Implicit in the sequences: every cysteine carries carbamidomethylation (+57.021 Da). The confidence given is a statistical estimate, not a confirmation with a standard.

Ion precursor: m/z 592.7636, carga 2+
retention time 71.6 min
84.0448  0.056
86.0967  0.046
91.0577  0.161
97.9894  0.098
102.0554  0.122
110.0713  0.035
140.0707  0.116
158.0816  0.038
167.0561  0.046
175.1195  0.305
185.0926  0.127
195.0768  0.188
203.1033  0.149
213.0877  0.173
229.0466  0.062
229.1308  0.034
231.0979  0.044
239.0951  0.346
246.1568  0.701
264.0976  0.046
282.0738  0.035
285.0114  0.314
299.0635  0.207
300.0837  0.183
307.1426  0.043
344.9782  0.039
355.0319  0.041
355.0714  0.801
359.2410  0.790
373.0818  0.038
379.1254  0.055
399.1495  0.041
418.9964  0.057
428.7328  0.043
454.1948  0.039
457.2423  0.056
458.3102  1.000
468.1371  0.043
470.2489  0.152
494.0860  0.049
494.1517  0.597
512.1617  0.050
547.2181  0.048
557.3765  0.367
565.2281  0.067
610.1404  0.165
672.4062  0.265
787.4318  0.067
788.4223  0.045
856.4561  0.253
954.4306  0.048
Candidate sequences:
1. ETS(+79.97)DDVVIAR [high]
PTMs: phosphorylation on S3 | Formula: C45H78N13O22P | Calculated monoisotopic mass: 1183.5122 Da | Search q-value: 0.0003 | Protein's organism: Caenorhabditis elegans
Labelled peaks: 84.0448 = immonium E-H2O; 86.0967 = immonium L/I; 102.0554 = a1; 175.1195 = y1; 203.1033 = a2; 213.0877 = b2-H2O; 229.1308 = y2-NH3; 231.0979 = b2; 246.1568 = y2; 359.2410 = y3; 428.7328 = y8-H3PO4 2+; 458.3102 = y4; 557.3765 = y5; 610.1404 = b5-H2O; 672.4062 = y6; 787.4318 = y7; 856.4561 = y8-H3PO4; 954.4306 = y8

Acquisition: Species sampled: Caenorhabditis elegans. The sample: material: whole animals, neuronal proteins labelled by TurboID; genotype: pan-neuronal pkc-1(A160E) gain of function; pan-neuronal TurboID; time: young adult; extract: streptavidin-enriched proteins, phosphopeptides. Protease used: trypsin. How were the spectra acquired? On Q Exactive HF, using HCD.